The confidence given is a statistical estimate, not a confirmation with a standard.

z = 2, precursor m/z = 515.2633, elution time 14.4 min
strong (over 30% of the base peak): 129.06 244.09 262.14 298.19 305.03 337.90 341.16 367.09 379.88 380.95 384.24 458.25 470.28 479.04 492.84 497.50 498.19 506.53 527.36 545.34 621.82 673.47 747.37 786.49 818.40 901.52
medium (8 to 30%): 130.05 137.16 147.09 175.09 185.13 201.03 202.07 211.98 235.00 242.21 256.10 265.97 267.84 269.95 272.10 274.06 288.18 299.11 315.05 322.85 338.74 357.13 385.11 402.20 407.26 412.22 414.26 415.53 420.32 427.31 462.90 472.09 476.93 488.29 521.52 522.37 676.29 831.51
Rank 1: [Carbamidomethyl]-ADIKGPEDK (80%) / AD[Carbamidomethyl]IKGPEDK (10%)
From protein: ATP synthase F(1) complex subunit gamma, mitochondrial (ATP5F1C, P36542) | Measured neutral mass: 1028.512 Da
Assigned peaks (best match): 129.06 b1 | 147.09 y1 | 244.09 b2 | 262.14 y2 | 357.13 b3 | 488.29 y4 | 506.53 p-H2O²⁺ | 545.34 y5 | 673.47 y6 | 786.49 y7 | 901.52 y8

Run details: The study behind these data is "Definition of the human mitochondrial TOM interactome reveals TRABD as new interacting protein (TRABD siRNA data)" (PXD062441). The sample was sourced from Homo sapiens. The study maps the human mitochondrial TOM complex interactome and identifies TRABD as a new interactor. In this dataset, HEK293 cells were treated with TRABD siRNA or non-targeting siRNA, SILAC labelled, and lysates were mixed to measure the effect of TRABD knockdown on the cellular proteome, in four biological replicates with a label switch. Experimental condition: strain: HEK293 Flp-In T-REx; material: whole cell lysate; medium: SILAC DMEM high glucose with 10% dialyzed FBS; time: 72 h after siRNA transfection; silac mix: TRABD siRNA versus non-targeting siRNA. Cleavage enzyme: trypsin. Which instrument and fragmentation? Orbitrap Ascend and HCD. Fragment m/z values are accurate only to about 0.5.